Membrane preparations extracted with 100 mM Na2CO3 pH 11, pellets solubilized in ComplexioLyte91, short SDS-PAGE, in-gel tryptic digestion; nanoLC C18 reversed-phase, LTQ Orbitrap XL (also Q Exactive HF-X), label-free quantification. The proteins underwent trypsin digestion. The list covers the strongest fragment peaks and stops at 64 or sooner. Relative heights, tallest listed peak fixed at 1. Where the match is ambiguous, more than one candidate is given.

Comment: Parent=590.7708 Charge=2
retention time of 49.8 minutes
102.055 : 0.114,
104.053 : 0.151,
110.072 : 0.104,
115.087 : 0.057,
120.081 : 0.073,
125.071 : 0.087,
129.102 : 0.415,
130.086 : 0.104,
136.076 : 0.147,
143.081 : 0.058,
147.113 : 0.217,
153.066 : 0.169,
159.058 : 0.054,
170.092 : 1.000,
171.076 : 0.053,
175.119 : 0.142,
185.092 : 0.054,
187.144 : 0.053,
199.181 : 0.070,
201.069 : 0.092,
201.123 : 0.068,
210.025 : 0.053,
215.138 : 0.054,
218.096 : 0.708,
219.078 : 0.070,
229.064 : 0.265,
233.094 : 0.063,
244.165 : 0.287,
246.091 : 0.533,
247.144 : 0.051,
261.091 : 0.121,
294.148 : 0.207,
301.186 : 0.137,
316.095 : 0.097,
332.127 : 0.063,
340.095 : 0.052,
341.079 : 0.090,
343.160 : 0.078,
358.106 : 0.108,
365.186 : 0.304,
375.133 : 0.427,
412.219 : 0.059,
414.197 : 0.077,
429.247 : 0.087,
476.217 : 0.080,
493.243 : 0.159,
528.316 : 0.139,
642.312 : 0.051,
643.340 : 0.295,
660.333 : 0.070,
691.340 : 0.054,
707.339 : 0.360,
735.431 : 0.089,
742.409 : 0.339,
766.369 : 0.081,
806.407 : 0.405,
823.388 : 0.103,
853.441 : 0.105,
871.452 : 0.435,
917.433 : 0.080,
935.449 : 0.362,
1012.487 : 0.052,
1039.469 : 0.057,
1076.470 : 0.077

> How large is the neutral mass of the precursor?
Result 1179.527 Da; calc: (m/z − 1.00728) × 2.

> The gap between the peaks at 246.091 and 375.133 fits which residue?
Subtraction gives 129.042, which matches the residue mass of glutamate (E) (129.043).

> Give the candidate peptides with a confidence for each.
  NMEVDVQAM[+15.9949]K	0.99

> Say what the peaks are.
m/z 102.055: imm E
m/z 104.053: imm M
m/z 129.102: y1-H2O
m/z 130.086: y1-NH3
m/z 147.113: y1
m/z 218.096: a2
m/z 219.078: int AM[+15.9949]
m/z 229.064: b2-NH3
m/z 233.094: int ME-CO
m/z 246.091: b2
m/z 261.091: int ME
m/z 294.148: y2
m/z 301.186: y3-CH4SO
m/z 343.160: int DVQ
m/z 358.106: b3-NH3
m/z 365.186: y3
m/z 375.133: b3
m/z 414.197: int DVQA
m/z 429.247: y4-CH4SO
m/z 476.217: y4-NH3
m/z 493.243: y4
m/z 528.316: y5-CH4SO
m/z 643.340: y6-CH4SO
m/z 707.339: y6
m/z 742.409: y7-CH4SO
m/z 806.407: y7
m/z 871.452: y8-CH4SO
m/z 917.433: y8-H2O
m/z 935.449: y8

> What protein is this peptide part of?
Sphingosine-1-phosphate lyase 1 (Sgpl1, Q8R0X7), residues 264 to 273.

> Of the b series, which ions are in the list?
b2 and b3.